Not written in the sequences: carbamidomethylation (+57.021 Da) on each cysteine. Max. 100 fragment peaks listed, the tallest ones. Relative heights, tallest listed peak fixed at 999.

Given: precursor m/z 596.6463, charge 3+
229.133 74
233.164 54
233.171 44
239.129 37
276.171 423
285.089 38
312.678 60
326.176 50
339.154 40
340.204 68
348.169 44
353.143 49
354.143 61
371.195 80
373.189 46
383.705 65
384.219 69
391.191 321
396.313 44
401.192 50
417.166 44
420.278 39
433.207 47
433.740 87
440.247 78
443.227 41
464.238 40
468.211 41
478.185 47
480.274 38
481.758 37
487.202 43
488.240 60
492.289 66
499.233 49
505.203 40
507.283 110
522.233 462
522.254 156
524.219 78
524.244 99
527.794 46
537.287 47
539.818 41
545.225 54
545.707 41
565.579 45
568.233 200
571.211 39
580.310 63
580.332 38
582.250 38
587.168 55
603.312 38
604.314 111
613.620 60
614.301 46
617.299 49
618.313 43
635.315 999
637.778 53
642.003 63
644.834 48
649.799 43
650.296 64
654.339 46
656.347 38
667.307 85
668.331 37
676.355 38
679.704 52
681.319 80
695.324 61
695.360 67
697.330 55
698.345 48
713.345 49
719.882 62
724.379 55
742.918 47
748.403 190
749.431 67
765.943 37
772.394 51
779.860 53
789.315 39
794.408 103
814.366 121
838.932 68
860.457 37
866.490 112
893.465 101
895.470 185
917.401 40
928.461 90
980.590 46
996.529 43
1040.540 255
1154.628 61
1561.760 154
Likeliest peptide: LISEHDVVFLLMDTR
Estimated confidence: 0.99
Formula: C80H130N20O24S
Calculated mass: 1786.9288 Da
Precursor error: -6.5 ppm
Share of listed intensity explained: 43%
Bonds covered: 10 of 14
Observed mass: 1786.917 Da
Residues the ladder does not order: S3-H5, T14-R15
Peak identities: 276.17 (y2), 348.17 (b6²⁺), 354.14 (int SEH), 373.19 (y3-H2O), 391.19 (y3), 505.20 (y4-NH3), 522.23 (y4), 580.31 (b5), 617.30 (y5-H2O), 635.32 (y5), 695.32 (b6), 748.40 (y6), 772.39 (y13-H2O²⁺), 794.41 (b7), 893.47 (b8), 895.47 (y7), 1040.54 (b9), 1561.76 (y13)

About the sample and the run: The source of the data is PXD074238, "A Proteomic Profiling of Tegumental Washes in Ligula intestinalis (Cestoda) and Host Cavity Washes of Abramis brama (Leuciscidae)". The sample: extract: PBS wash with protease inhibitors. The digestion used trypsin. The mass spectrometer used for acquisition was timsTOF Pro.